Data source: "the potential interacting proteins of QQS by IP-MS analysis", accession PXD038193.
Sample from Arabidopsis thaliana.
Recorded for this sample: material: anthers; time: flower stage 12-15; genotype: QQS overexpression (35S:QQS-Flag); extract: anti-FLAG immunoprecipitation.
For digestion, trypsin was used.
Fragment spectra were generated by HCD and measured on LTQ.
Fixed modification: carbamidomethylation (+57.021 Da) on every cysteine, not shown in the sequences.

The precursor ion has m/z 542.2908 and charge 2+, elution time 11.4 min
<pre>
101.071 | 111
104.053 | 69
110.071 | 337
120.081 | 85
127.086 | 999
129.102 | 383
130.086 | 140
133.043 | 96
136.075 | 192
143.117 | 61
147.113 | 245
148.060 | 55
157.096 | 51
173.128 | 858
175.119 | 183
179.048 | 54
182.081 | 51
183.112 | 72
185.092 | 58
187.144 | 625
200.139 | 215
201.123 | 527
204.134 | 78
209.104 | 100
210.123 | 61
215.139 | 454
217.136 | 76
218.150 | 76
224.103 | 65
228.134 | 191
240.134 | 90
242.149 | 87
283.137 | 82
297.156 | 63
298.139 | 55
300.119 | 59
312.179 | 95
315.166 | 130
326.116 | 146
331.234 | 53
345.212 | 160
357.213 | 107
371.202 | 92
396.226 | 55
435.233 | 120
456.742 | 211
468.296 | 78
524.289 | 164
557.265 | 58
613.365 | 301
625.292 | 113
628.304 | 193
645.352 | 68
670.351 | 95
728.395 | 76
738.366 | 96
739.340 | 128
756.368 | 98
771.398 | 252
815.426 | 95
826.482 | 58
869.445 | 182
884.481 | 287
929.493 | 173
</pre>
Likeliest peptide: TLLQAADHSK (0.99)
PTMs: none
Calculated mass: 1082.5720 Da
Matched intensity: 28%
Bonds covered: 6 of 9
Measured neutral mass: 1082.567 Da
Residues the ladder does not order: T1-L2, A6-D7, H8-S9
Annotated peaks: [(101.07, "imm(Q)"), (110.07, "imm(H)"), (129.10, "y1-H2O"), (130.09, "y1-NH3"), (147.11, "y1"), (187.14, "a2"), (215.14, "b2"), (371.20, "y3"), (557.27, "y5"), (628.30, "y6"), (739.34, "y7-NH3"), (756.37, "y7"), (869.45, "y8")]
Likely also present: DGPSDPNALAK [z=2] - y2 218.15, y3 331.23, y6 613.37, y7 728.40, y8 815.43